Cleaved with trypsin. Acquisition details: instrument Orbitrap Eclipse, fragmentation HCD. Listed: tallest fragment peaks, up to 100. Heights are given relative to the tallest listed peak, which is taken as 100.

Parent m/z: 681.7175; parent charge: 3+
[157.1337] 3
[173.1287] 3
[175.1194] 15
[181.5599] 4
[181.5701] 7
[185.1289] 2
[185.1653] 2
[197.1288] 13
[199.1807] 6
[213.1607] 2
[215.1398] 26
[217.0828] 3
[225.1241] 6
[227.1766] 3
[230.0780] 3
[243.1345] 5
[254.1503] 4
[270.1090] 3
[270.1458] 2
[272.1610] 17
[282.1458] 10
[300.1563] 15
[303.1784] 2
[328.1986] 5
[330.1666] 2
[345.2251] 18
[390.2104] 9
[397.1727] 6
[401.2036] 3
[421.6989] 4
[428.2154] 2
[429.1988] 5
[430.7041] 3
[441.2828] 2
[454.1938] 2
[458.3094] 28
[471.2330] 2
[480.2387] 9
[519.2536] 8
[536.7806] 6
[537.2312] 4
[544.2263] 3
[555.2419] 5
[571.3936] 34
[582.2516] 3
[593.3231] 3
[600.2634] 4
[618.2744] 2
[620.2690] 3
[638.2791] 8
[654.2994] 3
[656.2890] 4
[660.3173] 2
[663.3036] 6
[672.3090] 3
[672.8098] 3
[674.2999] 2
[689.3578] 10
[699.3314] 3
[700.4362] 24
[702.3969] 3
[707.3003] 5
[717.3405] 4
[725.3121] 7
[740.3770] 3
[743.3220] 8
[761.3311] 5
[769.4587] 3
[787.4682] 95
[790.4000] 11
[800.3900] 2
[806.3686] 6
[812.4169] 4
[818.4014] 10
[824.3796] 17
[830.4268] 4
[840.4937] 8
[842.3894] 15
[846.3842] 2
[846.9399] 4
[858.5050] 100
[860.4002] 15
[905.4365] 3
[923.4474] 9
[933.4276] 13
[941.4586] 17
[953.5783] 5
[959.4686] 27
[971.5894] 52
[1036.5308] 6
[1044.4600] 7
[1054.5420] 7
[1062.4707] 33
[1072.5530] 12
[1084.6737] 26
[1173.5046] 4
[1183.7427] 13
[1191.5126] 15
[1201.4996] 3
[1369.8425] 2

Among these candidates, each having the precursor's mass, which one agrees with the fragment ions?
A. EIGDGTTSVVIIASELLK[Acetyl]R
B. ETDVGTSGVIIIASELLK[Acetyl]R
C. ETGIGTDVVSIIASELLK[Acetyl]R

A

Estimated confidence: 99%
Marked peaks: 858.5050 -> y7, 787.4682 -> y6, 971.5894 -> y8, 571.3936 -> y4, 458.3094 -> y3, 959.4686 -> b10, 215.1398 -> a2, 1084.6737 -> y9, 700.4362 -> y5, 345.2251 -> y2, 272.1610 -> a3, 941.4586 -> b10-18, 842.3894 -> b9-18, 300.1563 -> b3, 860.4002 -> b9, 175.1194 -> y1, 1183.7427 -> y10, 1072.5530 -> b11, 282.1458 -> b3-18, 840.4937 -> y7-18, 743.3220 -> b8-18, 1054.5420 -> b11-18, 225.1241 -> b2-18, 397.1727 -> b4-18, 199.1807 -> int. II-28, 243.1345 -> b2, 328.1986 -> y2-17, 761.3311 -> b8, 555.2419 -> b6-18, 953.5783 -> y8-18, 656.2890 -> b7-18, 769.4587 -> y6-18, 217.0828 -> int. SE, 157.1337 -> int. IA-28, 227.1766 -> int. II, 230.0780 -> int. GDG, 401.2036 -> int. IASE, 185.1289 -> int. IA, 674.2999 -> b7, 185.1653 -> int. VI-28, 441.2828 -> y3-17, 213.1607 -> int. VI, 330.1666 -> int. SEL, 1369.8425 -> y12, 454.1938 -> b5-18